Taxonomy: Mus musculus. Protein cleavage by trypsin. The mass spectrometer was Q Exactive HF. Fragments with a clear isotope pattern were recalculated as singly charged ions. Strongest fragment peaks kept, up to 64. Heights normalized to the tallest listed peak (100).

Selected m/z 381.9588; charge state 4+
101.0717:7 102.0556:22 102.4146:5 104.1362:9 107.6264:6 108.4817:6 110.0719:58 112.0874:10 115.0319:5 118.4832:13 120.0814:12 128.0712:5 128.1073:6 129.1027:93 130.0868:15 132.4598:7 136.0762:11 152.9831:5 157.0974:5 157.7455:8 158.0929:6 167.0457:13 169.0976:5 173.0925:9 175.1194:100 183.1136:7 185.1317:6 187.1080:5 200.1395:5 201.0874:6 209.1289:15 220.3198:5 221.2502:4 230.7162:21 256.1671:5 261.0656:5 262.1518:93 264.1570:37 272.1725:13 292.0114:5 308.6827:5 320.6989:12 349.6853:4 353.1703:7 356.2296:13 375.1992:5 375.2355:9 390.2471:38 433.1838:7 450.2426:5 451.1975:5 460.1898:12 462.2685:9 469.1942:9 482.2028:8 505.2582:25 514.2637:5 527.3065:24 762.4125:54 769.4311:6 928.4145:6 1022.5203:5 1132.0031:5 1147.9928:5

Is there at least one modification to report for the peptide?
No reportable modification.

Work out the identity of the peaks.
| m/z | ion |
|---|---|
| 102.0556 | E immonium |
| 110.0719 | H immonium |
| 112.0874 | R-NH3 immonium |
| 129.1027 | VG-CO internal |
| 157.0974 | VG internal |
| 158.0929 | y1-NH3 |
| 173.0925 | AE-CO internal |
| 175.1194 | y1 |
| 183.1136 | b2-NH3 |
| 200.1395 | b2 |
| 201.0874 | AE internal |
| 262.1518 | y2 |
| 264.1570 | y4++ |
| 320.6989 | y5++ |
| 356.2296 | b4 |
| 390.2471 | y3 |
| 505.2582 | y8-H2O++ |
| 514.2637 | y8++ |
| 527.3065 | y4 |
| 769.4311 | y6 |

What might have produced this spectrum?
- AKVGAAEEELHKSR: 99%

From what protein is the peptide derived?
Ribosome-binding protein 1 (Rrbp1, Q99PL5), residues 1357 to 1370.

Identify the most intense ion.
Identity of m/z 175.1194: y1 - the last residue (R), charge 1+.

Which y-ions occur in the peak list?
y1, y2, y3, y4, y5, y6 and y8.

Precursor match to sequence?
Theoretical m/z = 381.9587, thus error = +0.3 ppm.